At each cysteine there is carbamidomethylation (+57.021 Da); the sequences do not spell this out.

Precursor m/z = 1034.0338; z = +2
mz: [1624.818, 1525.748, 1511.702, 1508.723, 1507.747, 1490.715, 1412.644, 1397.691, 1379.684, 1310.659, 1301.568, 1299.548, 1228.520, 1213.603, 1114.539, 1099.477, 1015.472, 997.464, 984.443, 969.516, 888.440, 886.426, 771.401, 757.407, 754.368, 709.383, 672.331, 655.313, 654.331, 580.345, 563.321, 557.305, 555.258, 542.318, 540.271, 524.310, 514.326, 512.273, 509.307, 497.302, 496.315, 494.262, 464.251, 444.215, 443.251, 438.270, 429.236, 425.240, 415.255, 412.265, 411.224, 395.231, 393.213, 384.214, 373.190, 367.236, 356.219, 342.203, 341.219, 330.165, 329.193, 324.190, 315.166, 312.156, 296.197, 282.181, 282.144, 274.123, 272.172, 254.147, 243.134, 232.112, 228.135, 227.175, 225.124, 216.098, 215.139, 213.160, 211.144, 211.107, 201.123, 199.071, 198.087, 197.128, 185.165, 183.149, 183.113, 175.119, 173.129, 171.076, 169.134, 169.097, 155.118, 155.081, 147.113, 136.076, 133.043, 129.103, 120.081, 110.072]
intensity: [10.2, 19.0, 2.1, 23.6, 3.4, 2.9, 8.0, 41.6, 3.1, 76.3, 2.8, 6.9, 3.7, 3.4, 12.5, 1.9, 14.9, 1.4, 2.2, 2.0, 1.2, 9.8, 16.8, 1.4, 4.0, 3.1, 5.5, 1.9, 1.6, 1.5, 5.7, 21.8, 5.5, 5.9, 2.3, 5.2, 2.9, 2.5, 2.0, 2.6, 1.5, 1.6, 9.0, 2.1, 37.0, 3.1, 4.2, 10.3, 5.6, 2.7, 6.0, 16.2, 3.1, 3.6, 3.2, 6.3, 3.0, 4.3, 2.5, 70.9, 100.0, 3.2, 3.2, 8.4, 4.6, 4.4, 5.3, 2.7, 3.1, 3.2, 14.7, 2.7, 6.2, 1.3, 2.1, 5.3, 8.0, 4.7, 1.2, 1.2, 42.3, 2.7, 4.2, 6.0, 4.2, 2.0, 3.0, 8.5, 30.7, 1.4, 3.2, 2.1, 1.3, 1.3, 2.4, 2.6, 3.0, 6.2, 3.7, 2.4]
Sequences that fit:
1. SIELVQSPVVEDVDIDGPR (confidence 99%)
Elemental formula: C89H147N23O33; Precursor mass error: -0.1 ppm; Share of listed intensity explained: 79%; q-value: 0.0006; Measured neutral mass: 2066.053 Da; Residues whose order the peaks leave open: S1-I2, I15-D16
Identified fragments:
155.081  internal GP
169.134  internal PV-CO
173.129  a2
175.119  y1
183.113  b2-H2O
185.165  internal LV-CO
197.128  internal PV
198.087  internal QS-H2O
201.123  b2
213.160  internal LV
215.139  internal IE-CO
216.098  internal QS
225.124  internal IE-H2O
228.135  internal VQ
243.134  internal IE
272.172  y2
296.197  internal PVV
312.156  b3-H2O
315.166  internal VQS
324.190  internal ELV-H2O
329.193  y3
330.165  b3
341.219  internal LVQ
342.203  internal ELV
356.219  internal IEL
415.255  a4
425.240  b4-H2O
443.251  b4
514.326  a5
524.310  b5-H2O
542.318  b5
557.305  y5
672.331  y6
754.368  y7-NH3
757.407  b7
771.401  y7
886.426  y8
997.464  y9-H2O
1015.472  y9
1114.539  y10
1213.603  y11
1310.659  y12
1379.684  y13-H2O
1397.691  y13
1507.747  y14-H2O
1508.723  y14-NH3
1525.748  y14
1624.818  y15

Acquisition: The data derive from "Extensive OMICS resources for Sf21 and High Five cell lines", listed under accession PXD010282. Species listed for the study: Spodoptera frugiperda and Trichoplusia ni. Conditions of this sample: strain: Sf21; material: cells; extract: tryptic peptides, high pH reversed-phase prefractionated; method: MaxQuant Andromeda peak list, HCD FTMS. Protease used: trypsin. Processing: isotope clusters collapsed and converted to charge 1; other peaks left as measured.